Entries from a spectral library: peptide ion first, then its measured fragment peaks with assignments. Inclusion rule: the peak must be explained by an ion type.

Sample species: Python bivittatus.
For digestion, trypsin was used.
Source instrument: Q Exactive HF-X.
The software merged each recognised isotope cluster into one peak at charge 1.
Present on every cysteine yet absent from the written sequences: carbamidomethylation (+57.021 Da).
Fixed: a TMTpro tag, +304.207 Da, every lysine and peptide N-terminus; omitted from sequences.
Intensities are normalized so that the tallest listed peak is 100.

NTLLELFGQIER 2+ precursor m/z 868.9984
• 1736.986(100) prec+
• 175.119(12) y1+
• 875.516(11) b5+
• 862.478(9) y7+
• 1318.739(8) y11+
• 633.389(7) b3+
• 988.600(6) b6+
• 1104.603(6) y9+
• 419.257(6) b1+
• 746.473(5) b4+
• 1217.690(5) y10+
• 120.081(5) imm. F
• 991.521(5) y8+
• 749.395(4) y6+
• 305.214(4) whole tag
• 520.305(4) b2+
• 602.323(3) y5+
• 859.993(2) prec-H2O++
• 1135.668(2) b7+
• 605.394(2) a3+
• 333.156(2) internal FGQ
Estimated confidence: very high, 99%

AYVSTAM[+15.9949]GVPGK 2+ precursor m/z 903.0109
• 605.394(100) y3+
• 638.383(20) b3+
• 1805.002(19) prec+
• 1136.627(19) b9-CH4SO+
• 539.315(18) b2+
• 451.320(18) y1+
• 376.251(17) b1+
• 1200.625(15) b9+
• 1037.558(11) b8-CH4SO+
• 897.500(11) b6+
• 1101.556(10) b8+
• 725.415(10) b4+
• 305.214(8) whole tag
• 826.462(7) b5+
• 761.484(6) y5+
• 879.489(6) b6-H2O+
• 1172.630(6) a9+
• 980.538(5) b7-CH4SO+
• 844.521(5) y6-CH4SO+
• 348.256(5) a1+
• 1103.639(5) y9-CH4SO+
• 511.320(5) a2+
• 808.452(4) b5-H2O+
• 508.341(4) y2+
• 610.388(4) a3+
• 1044.534(3) b7+
• 915.558(3) y7-CH4SO+
• 1167.636(3) y9+
Estimated confidence: very high, 99%

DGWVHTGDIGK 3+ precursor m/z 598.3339
• 110.072(100) imm. H
• 762.411(51) b4+
• 663.342(45) b3+
• 508.342(29) y2+
• 635.347(20) a3+
• 793.474(18) y5+
• 1172.565(18) b8+
• 894.522(16) y6+
• 621.426(14) y3+
• 451.320(14) y1+
• 899.469(11) b5+
• 420.242(10) b1+
• 734.417(10) a4+
• 305.214(9) whole tag
• 1013.571(9) y7-H2O+
• 1031.580(8) y7+
• 1154.555(8) b8-H2O+
• 239.114(6) internal HT
• 411.162(5) internal HTGD
• 736.453(5) y4+
• 274.103(5) internal TGD
• 1000.517(4) b6+
• 159.092(3) imm. W
Estimated confidence: very high, 99%

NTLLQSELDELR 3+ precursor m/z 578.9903
• 520.305(100) b2+
• 633.389(84) b3+
• 861.430(59) y7+
• 645.356(27) y5+
• 746.472(26) b4+
• 288.203(26) y2+
• 989.489(25) y8+
• 417.245(24) y3+
• 972.463(21) y8-NH3+
• 419.257(21) b1+
• 175.119(19) y1+
• 532.272(18) y4+
• 502.294(18) b2-H2O+
• 605.394(18) a3+
• 774.398(16) y6+
• 971.478(16) y8-H2O+
• 1102.573(14) y9+
• 492.310(9) a2+
• 615.378(8) b3-H2O+
• 242.150(7) internal LQ
• 217.082(5) internal SE
• 271.176(4) y2-NH3+
• 358.161(4) internal ELD
• 718.478(4) a4+
• 158.092(4) y1-NH3+
• 756.387(4) y6-H2O+
• 245.077(4) internal DE
• 874.532(3) b5+
• 1084.562(3) y9-H2O+
• 305.214(3) whole tag
• 189.087(3) internal SE-CO
• 399.235(3) y3-H2O+
Estimated confidence: very high, 99%

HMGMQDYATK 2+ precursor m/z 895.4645
• 442.273(100) b1+
• 1004.460(87) b6+
• 786.467(58) y4+
• 451.320(51) y1+
• 414.278(46) a1+
• 573.313(45) b2+
• 1217.613(42) y8+
• 552.367(39) y2+
• 305.214(38) whole tag
• 1238.559(38) b8+
• 623.404(32) y3+
• 630.335(28) b3+
• 1029.553(15) y6+
• 902.498(12) y5+ M+1
• 901.495(12) y5+
• 733.382(11) a4+
• 1339.610(11) b9+
• 761.375(11) b4+
Estimated confidence: very high, 99%